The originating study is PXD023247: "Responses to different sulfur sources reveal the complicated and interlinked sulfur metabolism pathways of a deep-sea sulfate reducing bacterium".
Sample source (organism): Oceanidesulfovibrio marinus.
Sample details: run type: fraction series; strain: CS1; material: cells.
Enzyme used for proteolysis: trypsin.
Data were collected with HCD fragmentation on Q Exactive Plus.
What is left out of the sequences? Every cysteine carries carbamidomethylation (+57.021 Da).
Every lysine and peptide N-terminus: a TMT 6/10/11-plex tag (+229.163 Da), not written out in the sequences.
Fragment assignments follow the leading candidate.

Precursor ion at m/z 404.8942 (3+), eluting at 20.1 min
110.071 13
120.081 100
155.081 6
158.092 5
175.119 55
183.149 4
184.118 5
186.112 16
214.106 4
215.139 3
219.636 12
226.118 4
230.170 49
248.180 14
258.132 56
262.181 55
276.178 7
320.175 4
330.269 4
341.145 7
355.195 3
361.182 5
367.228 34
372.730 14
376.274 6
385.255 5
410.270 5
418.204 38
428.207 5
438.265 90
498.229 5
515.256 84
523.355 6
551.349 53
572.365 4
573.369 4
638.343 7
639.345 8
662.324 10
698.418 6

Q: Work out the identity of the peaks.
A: y1 +R (175.119) | y3 +AD (361.182) | y4 +G (418.204) | y5 +P (515.256) | y5++ (258.132) | y6 +F (662.324) | b1 +H (367.228) | b1++ (184.118) | b2 +A (438.265) | b2++ (219.636) | b3 +I (551.349) | b3++ (276.178) | b4 +F (698.418) | y1-NH3 (158.092) | y5-NH3 (498.229) | a2 (410.270) | a3 (523.355) | int(PG) (155.081) | int(PGA) (226.118) | int(PGAD) (341.145) | imm H (110.071) | imm F (120.081) | whole tag (230.170)

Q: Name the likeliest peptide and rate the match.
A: {"HAIFPGADR": 0.99}

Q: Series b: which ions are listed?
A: b1, b2, b3 and b4.